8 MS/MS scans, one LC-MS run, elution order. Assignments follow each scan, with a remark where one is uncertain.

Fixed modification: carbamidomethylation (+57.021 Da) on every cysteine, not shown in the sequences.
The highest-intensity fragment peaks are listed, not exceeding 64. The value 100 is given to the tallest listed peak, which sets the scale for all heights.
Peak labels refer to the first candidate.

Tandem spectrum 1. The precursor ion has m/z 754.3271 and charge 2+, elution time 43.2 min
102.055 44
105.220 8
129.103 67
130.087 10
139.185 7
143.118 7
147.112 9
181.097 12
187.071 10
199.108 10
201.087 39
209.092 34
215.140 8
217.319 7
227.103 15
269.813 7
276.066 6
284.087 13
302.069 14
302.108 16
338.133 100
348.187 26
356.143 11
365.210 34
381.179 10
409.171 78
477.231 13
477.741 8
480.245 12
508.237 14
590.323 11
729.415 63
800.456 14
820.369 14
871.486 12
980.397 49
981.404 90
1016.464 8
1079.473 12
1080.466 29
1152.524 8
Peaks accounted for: 102.055 = a1; 129.103 = y1-H2O; 130.087 = y1-NH3; 147.112 = y1; 199.108 = a2; 201.087 = internal EA; 209.092 = b2-H2O; 227.103 = b2; 276.066 = internal CD; 338.133 = b3-H2O; 348.187 = y3; 356.143 = b3; 409.171 = b4-H2O; 477.231 = y4; 508.237 = b5-H2O; 590.323 = y5; 820.369 = y7; 980.397 = y8; 981.404 = y8 13C; 1079.473 = y9
Putative peptide: EPEAVCDDIESNK isolated at M+2
Chance of being right: 99%
Next best: n/a
Modified residues: only the fixed ones
Calculated mass: 1504.6352 Da
Order taken from the database: E1-P2, S11-N12

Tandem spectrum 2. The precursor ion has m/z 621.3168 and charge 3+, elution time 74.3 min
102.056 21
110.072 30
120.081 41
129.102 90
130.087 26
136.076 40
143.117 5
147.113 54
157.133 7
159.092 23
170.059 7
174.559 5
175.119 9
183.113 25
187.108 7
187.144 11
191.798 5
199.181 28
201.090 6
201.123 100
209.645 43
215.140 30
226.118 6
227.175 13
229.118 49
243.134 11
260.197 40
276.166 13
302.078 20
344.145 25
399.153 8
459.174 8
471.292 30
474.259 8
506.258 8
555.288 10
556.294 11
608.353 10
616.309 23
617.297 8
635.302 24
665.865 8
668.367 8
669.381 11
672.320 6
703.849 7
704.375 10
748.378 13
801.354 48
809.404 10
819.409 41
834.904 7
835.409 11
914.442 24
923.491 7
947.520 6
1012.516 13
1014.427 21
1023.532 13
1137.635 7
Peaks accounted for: 102.056 = a1; 129.102 = y1-H2O; 130.087 = y1-NH3; 147.113 = y1; 159.092 = immonium W; 260.197 = y2; 474.259 = y8²⁺; 672.320 = b5; 704.375 = y6; 801.354 = b6; 819.409 = y7; 914.442 = b7; 947.520 = y8
Putative peptide: EREWAELKDSVEELK isolated at M+1
Chance of being right: 99%
Next best: n/a
Modified residues: none
Calculated mass: 1859.9265 Da
Order taken from the database: E1-A5, S10-E13

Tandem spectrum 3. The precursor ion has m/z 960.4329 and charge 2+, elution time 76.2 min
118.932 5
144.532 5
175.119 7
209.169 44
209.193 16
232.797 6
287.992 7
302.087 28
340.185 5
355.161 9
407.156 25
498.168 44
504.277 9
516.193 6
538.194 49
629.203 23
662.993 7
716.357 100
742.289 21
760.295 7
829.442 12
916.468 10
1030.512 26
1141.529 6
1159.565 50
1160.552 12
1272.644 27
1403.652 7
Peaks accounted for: 175.119 = y1; 498.168 = b4-H2O; 504.277 = y4; 629.203 = b5-H2O; 716.357 = y6; 742.289 = b6-H2O; 760.295 = b6; 829.442 = y7; 916.468 = y8; 1030.512 = y9; 1159.565 = y10; 1272.644 = y11
Putative peptide: EPECMIENSLPDESLR isolated at M+1
Chance of being right: 99%
Next best: n/a
Modified residues: only the fixed ones
Calculated mass: 1917.8448 Da
Order taken from the database: E1-M5, P11-D12, E13-L15

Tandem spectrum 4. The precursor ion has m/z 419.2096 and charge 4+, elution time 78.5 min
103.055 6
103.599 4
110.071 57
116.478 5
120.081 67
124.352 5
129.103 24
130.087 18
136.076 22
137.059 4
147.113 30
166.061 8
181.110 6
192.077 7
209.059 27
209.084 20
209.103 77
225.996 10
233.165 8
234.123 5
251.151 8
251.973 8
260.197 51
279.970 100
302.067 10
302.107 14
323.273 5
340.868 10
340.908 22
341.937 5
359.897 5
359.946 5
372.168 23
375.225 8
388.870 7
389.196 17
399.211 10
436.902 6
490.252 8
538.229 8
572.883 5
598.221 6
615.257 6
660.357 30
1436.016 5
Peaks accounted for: 110.071 = immonium H; 120.081 = immonium F; 129.103 = y1-H2O; 130.087 = y1-NH3; 136.076 = immonium Y; 147.113 = y1; 181.110 = a2; 209.103 = b2; 251.151 = internal IH; 260.197 = y2; 372.168 = b3; 375.225 = y3; 399.211 = y7²⁺; 490.252 = y4; 598.221 = b5-NH3; 615.257 = b5; 660.357 = y6
Putative peptide: AHYQDFIHAVDDLK isolated at M+2
Chance of being right: 99%
Next best: n/a
Modified residues: none
Calculated mass: 1670.8053 Da
Order taken from the database: A1-H2, Q4-D5, F6-I7, A9-V10

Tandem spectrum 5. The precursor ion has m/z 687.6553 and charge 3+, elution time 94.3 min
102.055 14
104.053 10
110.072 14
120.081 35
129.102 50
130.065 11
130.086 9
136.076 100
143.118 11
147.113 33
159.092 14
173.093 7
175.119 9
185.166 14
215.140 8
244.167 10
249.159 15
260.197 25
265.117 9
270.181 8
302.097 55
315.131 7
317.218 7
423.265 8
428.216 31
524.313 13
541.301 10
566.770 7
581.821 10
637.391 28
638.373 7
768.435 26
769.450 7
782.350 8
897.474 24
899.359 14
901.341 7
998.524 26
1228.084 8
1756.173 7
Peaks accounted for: 102.055 = immonium E; 104.053 = immonium M; 129.102 = y1-H2O; 130.086 = y1-NH3; 136.076 = immonium Y; 147.113 = y1; 215.140 = internal LT; 260.197 = y2; 265.117 = internal YT; 423.265 = y3; 524.313 = y4; 637.391 = y5; 768.435 = y6; 897.474 = y7; 899.359 = b7; 998.524 = y8
Putative peptide: YKEMM[Oxidation]EAYTEMLTYIK isolated at M+1
Chance of being right: 50%
Next best: YKEM[Oxidation]MEAYTEMLTYIK isolated at M+1 (confidence 45%)

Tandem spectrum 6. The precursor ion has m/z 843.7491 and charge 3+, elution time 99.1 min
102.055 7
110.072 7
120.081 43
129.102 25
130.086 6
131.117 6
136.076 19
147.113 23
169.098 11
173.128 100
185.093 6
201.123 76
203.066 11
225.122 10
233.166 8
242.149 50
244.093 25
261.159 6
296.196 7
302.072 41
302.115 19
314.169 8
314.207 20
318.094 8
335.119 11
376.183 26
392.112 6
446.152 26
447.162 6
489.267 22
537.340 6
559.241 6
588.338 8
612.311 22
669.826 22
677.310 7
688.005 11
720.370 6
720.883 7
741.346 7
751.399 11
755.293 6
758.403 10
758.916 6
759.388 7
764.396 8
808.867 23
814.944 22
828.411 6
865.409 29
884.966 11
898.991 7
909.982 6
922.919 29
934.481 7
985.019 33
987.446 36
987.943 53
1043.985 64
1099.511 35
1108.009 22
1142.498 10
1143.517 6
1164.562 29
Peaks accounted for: 102.055 = immonium E; 120.081 = immonium F; 136.076 = immonium Y; 173.128 = a2; 201.123 = b2; 242.149 = internal LQ; 296.196 = b3-H2O; 314.207 = b3; 537.340 = b5-H2O; 612.311 = y12²⁺; 669.826 = y13²⁺; 808.867 = y15²⁺; 865.409 = y16²⁺; 922.919 = y17²⁺; 987.446 = y18²⁺; 987.943 = y18²⁺ 13C; 1043.985 = y19²⁺; 1099.511 = y20-NH3²⁺; 1108.009 = y20²⁺; 1164.562 = y21²⁺
Putative peptide: TVLQLEDIYDDATESSFGGGVRR isolated at M+1
Chance of being right: 90%
Next best: n/a
Modified residues: none
Calculated mass: 2527.2191 Da
Order taken from the database: T1-V2, Y9-D10, A12-R23

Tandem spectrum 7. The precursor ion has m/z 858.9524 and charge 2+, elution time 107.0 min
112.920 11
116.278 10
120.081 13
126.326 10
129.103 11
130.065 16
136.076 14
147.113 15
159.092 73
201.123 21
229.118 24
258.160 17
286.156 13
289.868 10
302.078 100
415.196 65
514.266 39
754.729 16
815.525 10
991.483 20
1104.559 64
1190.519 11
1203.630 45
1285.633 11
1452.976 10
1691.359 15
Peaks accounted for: 129.103 = y1-H2O; 147.113 = y1; 159.092 = immonium W; 201.123 = a2; 229.118 = b2; 258.160 = internal WV-CO; 286.156 = internal WV; 415.196 = b3; 514.266 = b4; 991.483 = y8; 1104.559 = y9; 1203.630 = y10
Putative peptide: VEWVVLDW[Dioxidation]NVNAIK
Chance of being right: 35%
Next best: n/a

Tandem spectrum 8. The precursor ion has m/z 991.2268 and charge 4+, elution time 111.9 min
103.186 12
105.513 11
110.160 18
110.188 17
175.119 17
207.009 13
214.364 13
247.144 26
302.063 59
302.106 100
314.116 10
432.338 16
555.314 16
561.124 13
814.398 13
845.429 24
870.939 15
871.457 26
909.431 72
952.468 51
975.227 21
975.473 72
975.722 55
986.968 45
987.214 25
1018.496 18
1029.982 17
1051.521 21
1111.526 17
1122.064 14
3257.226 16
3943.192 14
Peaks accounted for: 175.119 = y1; 814.398 = y15²⁺; 870.939 = y16²⁺; 909.431 = y7; 952.468 = y17²⁺; 975.227 = p-CH4SO⁴⁺; 975.473 = p-CH4SO⁴⁺ 13C; 975.722 = p-CH4SO⁴⁺ 13C2; 986.968 = p-NH3⁴⁺; 987.214 = p-NH3⁴⁺ 13C; 1018.496 = b28³⁺; 1029.982 = b18²⁺; 1111.526 = b19²⁺; 1122.064 = y20²⁺
Putative peptide: DATSEAIRDW[Dioxidation]VTNVETTHYILGSVAGPHPYPM[Oxidation]MVR
Chance of being right: 20%
Next best: DATSEAIRDW[Dioxidation]VTNVETTHYILGSVAGPHPYPMM[Oxidation]VR (confidence 10%)

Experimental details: Biological source: Arabidopsis thaliana. Tissues homogenized, trypsin digested; full proteome fractionated by hydrophilic strong anion exchange (24 fractions), phosphopeptides IMAC-enriched and basic RP fractionated; native SEC (Superose 6, 80 fractions); DDA on Q Exactive HF. Sample details: strain: Columbia-0; genotype: wild type. Digest: trypsin. MS instrument: Q Exactive HF | fragmentation: HCD.